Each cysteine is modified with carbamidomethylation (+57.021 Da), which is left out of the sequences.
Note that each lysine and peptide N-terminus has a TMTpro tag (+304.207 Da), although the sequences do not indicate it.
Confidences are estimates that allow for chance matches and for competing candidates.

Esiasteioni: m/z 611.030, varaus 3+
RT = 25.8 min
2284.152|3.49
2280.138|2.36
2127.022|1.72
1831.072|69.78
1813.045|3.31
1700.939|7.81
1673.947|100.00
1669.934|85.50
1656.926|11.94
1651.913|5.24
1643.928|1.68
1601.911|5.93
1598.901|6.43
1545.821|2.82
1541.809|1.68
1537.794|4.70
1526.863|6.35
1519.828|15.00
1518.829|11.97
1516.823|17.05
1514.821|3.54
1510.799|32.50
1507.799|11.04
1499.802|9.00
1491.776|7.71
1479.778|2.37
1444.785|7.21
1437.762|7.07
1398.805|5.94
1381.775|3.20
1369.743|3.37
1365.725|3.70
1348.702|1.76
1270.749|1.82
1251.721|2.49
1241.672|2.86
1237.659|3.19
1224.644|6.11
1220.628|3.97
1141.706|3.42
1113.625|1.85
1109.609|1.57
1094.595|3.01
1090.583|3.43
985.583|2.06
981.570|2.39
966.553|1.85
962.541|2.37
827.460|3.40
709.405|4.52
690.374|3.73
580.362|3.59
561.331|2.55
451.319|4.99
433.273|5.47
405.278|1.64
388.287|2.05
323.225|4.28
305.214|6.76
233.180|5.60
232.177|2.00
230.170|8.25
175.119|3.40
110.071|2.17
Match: QQEKEEK
Confidence: 0.90
Source protein: Proteasome activator complex subunit 1 (Psme1, Q63797); Residues the ladder does not order: none
Peak identities: p at 1831.072, intact tag at 305.214, y(6) at 1398.805, b(1) at 433.273, y(1) at 451.319, y(3) at 709.405, b(3) at 690.374, y(2) at 580.362, y(4) at 1141.706, y(6)-NH3 at 1381.775, b(2) at 561.331, b(5) at 1251.721, y(5) at 1270.749, a(1) at 405.278

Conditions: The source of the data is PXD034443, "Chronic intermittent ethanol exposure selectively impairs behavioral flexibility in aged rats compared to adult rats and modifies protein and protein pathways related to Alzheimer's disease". The sample analysed here came from Rattus norvegicus. The sample: material: hippocampus; time: aged (70 weeks old at start); tmt mix: ethanol gavage and water gavage rats; fraction: 23. Peptides were generated by digestion with trypsin. MS/MS acquired on Q Exactive HF.